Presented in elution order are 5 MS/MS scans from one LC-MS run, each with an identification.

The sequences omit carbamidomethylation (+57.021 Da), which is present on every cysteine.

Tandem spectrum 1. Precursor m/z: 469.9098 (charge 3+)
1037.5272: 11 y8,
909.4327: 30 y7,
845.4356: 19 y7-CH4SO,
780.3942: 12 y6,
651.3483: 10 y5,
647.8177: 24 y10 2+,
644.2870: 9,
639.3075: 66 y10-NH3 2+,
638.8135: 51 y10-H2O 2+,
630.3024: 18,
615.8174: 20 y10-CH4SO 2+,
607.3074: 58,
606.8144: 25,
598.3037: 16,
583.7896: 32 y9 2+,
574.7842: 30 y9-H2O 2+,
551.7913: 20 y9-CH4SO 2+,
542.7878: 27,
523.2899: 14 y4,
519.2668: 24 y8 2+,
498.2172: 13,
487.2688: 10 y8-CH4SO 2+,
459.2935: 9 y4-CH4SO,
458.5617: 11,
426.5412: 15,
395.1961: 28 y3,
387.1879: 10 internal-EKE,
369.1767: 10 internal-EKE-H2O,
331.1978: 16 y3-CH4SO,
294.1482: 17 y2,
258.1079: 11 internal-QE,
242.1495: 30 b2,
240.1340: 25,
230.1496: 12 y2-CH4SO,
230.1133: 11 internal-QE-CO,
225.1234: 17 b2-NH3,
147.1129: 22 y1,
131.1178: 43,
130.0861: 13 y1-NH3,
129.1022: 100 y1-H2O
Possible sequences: {"LQEKEEQKTM(ox)K": "99%"}
Molecular formula: C58H102N16O22S
Calculated mass: 1406.7075 Da
Explained intensity: 72%
Bonds covered: 10 of 10
Protein match: Splicing factor 3B subunit 2 (SF3B2, Q13435)
Species: Homo sapiens
Observed mass: 1406.708 Da
Order not fixed by the main ion series: none

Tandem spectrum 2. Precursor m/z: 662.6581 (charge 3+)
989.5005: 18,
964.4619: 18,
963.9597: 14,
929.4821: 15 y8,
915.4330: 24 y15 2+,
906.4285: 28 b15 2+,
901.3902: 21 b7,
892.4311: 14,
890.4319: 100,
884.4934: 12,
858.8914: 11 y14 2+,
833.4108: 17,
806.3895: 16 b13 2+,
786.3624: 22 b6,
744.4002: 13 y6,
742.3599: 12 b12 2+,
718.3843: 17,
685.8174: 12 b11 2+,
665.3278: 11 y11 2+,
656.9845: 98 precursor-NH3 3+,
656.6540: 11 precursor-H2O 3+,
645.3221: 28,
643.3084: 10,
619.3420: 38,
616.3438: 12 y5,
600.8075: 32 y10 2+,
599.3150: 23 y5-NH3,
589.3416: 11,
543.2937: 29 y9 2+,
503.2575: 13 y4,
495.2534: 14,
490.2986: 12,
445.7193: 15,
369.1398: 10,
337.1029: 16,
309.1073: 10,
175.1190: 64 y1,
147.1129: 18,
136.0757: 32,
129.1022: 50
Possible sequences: {"RLEEEEDRGQQLQAER": "99%"}
Molecular formula: C79H132N28O32
Calculated mass: 1984.9562 Da
Explained intensity: 50%
Bonds covered: 11 of 15
Protein match: Myosin-11 (MYH11, P35749)
Species: Homo sapiens
Observed mass: 1984.952 Da
Order not fixed by the main ion series: G9-Q10, A14-E15

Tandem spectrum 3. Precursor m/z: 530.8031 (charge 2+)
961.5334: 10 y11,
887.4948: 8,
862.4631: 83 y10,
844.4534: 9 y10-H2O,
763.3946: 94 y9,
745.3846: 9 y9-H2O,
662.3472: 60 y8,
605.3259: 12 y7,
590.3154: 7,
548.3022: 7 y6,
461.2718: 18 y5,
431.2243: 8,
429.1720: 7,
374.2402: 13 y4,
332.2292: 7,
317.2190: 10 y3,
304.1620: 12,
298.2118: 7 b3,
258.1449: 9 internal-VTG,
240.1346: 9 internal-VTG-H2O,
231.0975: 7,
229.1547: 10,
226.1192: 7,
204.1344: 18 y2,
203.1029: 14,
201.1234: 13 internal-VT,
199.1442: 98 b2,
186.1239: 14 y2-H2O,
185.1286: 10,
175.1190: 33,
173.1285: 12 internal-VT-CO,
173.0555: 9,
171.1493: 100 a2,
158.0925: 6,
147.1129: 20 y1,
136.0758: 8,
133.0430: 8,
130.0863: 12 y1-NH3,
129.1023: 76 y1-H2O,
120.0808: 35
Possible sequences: {"VVVTGGSSGIGK": "99%"}
Molecular formula: C45H81N13O16
Calculated mass: 1059.5924 Da
Explained intensity: 79%
Bonds covered: 11 of 11
Protein match: 3-ketodihydrosphingosine reductase (KDSR, Q06136)
Species: Homo sapiens
Observed mass: 1059.592 Da
Order not fixed by the main ion series: none

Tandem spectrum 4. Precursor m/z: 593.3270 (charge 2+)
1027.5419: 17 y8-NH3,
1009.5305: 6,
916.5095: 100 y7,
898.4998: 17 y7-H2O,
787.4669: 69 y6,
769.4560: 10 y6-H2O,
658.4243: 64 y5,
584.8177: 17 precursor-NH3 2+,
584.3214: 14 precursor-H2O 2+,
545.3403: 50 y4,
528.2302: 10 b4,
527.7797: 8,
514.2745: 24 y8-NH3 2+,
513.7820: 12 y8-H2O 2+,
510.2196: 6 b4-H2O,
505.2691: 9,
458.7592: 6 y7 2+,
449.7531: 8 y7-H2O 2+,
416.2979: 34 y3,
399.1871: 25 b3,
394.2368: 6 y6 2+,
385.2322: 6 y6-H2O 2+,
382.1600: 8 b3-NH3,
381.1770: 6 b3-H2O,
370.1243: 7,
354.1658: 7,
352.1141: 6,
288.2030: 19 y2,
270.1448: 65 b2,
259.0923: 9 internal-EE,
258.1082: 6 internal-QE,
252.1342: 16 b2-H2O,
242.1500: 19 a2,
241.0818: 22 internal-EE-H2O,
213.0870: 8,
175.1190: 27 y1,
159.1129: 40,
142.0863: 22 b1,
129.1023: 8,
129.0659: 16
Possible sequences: {"(ac)-VQEELEKLR": "99%"}
Molecular formula: C51H88N14O18
Calculated mass: 1184.6401 Da
Explained intensity: 86%
Bonds covered: 8 of 8
Observed mass: 1184.639 Da
Order not fixed by the main ion series: none

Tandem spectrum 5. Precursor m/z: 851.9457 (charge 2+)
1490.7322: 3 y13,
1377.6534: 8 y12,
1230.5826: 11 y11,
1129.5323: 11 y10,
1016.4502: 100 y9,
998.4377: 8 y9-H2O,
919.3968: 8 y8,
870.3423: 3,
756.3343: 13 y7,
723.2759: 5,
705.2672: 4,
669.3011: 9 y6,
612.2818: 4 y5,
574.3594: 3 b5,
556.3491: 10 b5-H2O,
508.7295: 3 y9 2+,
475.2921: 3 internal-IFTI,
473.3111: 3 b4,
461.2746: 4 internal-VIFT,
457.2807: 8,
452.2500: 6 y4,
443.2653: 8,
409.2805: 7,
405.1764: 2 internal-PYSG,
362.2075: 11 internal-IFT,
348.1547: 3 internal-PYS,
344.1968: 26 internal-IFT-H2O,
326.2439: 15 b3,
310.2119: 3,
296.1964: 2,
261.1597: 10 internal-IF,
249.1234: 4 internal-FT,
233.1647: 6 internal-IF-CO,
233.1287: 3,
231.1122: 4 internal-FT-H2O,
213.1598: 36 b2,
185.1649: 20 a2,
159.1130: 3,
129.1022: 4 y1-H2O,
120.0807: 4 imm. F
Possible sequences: {"LVIFTIPYSGCGTFK": "99%"}
Molecular formula: C81H123N17O21S
Calculated mass: 1701.8800 Da
Explained intensity: 89%
Bonds covered: 10 of 14
Protein match: Scavenger receptor cysteine-rich domain-containing protein DMBT1 (DMBT1, Q9UGM3)
Species: Homo sapiens
Observed mass: 1701.877 Da
Order not fixed by the main ion series: L1-V2, G12-K15

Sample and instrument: This one is from Homo sapiens. Recorded for this sample: clinical group: histologically normal; time: fetal; material: gut; extract: basic reversed-phase peptide fractionation; method: basic reversed-phase fractionation, LTQ Orbitrap Elite; fraction: 04. Fragmentation: HCD.